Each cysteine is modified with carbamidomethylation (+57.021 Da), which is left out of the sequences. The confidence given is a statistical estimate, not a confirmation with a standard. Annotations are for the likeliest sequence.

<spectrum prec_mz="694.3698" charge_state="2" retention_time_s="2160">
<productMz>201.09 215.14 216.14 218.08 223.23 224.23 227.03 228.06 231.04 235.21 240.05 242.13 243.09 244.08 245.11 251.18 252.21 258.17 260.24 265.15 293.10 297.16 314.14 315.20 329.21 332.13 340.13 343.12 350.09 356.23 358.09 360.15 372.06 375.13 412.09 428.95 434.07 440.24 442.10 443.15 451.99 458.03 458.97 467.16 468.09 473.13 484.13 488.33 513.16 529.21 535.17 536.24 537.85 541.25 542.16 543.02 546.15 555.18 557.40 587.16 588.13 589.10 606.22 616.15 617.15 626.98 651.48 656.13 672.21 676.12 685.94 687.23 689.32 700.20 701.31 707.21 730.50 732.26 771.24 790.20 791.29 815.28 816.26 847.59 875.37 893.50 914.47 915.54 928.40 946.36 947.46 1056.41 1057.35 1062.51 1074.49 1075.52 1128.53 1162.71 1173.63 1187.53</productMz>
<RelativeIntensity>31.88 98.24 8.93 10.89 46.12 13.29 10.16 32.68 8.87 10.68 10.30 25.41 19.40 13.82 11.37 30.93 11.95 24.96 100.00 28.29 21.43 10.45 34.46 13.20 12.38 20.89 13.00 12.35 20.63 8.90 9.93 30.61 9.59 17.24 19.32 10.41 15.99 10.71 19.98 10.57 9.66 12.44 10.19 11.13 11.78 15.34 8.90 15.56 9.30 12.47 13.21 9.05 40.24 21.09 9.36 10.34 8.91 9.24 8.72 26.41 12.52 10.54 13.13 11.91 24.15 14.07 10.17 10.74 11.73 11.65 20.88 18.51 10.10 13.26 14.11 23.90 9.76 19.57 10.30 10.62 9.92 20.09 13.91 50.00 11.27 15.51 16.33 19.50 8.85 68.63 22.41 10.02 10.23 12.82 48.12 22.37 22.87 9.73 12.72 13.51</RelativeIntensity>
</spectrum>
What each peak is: 260.24 y2 +LK, 375.13 y3 +D, 488.33 y4 +L, 617.15 y5 +E, 732.26 y6 +D, 847.59 y7 +D, 946.36 y8 +V, 1074.49 y9 +K, 537.85 y9^2+, 1173.63 y10 +V, 215.14 b2 +DV, 314.14 b3 +V, 442.10 b4 +K, 541.25 b5 +V, 771.24 b7 +DD, 1128.53 b10 +ELD, 242.13 y2-18, 542.16 b5 M+1, 947.46 y8 M+1, 1075.52 y9 M+1
Putative IDs: {"DVVKVDDELDLK": 0.99}
Bond coverage: 9 of 11; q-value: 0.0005; Measured neutral mass: 1386.725 Da; Residues the ladder does not order: D1-V2, L11-K12

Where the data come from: Species of origin: Bacillus subtilis subsp. subtilis NCIB 3610 = ATCC 6051 = DSM 10. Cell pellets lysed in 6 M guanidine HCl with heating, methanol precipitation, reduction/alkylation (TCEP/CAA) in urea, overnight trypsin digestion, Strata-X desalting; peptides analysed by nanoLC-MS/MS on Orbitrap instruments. Sample details: strain: NCIB 3610; material: pellicle biofilm cells; time: 32 h. Enzyme used for proteolysis: trypsin. Fragmentation technique: HCD. Fragment m/z values are accurate only to about 0.5.